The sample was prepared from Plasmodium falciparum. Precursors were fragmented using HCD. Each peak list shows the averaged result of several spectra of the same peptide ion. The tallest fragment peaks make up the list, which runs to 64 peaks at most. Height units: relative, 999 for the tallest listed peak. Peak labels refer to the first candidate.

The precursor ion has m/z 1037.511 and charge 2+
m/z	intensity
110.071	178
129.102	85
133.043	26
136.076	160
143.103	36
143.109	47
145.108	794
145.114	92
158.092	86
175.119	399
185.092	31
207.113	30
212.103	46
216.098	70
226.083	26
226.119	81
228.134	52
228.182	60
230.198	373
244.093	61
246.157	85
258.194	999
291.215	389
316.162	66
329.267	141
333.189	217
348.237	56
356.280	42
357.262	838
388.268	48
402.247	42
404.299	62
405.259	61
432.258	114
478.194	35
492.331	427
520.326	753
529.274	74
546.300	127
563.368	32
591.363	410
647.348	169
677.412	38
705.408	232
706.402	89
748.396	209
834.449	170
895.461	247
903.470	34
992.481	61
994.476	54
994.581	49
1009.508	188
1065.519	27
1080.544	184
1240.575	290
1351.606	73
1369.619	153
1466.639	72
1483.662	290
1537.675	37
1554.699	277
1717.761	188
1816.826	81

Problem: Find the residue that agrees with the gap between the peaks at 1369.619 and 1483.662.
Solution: A difference of 114.043 is observed; it matches asparagine (N), residue mass 114.043.

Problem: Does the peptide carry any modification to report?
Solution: Yes, namely an iTRAQ 4-plex tag on the N-terminus and carbamidomethylation on C7.

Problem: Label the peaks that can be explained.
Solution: y1+ 175.119, y2+ 246.157, y3+ 333.189, y4+ 432.258, y5+ 546.300, y6+ 647.348, y7+ 748.396, y8+ 895.461, y9+ 1009.508, y10+ 1080.544, y11+ 1240.575, y12+ 1369.619, y13+ 1483.662, y14+ 1554.699, y15+ 1717.761, y16+ 1816.826, b1+ 258.194, b2+ 357.262, b3+ 520.326, b4+ 591.363, b5+ 705.408, b6+ 834.449, b7+ 994.476, b8+ 1065.519, y1-NH3+ 158.092, y3-NH3+ 316.162, y5-NH3+ 529.274, y9-NH3+ 992.481, y12-H2O+ 1351.606, y13-NH3+ 1466.639, y14-NH3+ 1537.675, a1+ 230.198, a2+ 329.267, a3+ 492.331, a4+ 563.368, a5+ 677.412, internal-TN 216.098, internal-NE-H2O 226.083, internal-NE 244.093, internal-YANE 478.194, C(cam) immonium 133.043, Y immonium 136.076, cleaved tag 145.108, b5+ 13C 706.402

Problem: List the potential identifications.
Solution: (+144.10)-LVYANEC(+57.02)ANFTTNVSAR (99%)

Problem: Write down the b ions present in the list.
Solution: b1, b2, b3, b4, b5, b6, b7 and b8.

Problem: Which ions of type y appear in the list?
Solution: y1, y2, y3, y4, y5, y6, y7, y8, y9, y10, y11, y12, y13, y14, y15 and y16.

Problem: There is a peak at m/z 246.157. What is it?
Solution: Assignment for m/z 246.157: y2+, i.e. the last 2 residues (AR), charge 1+.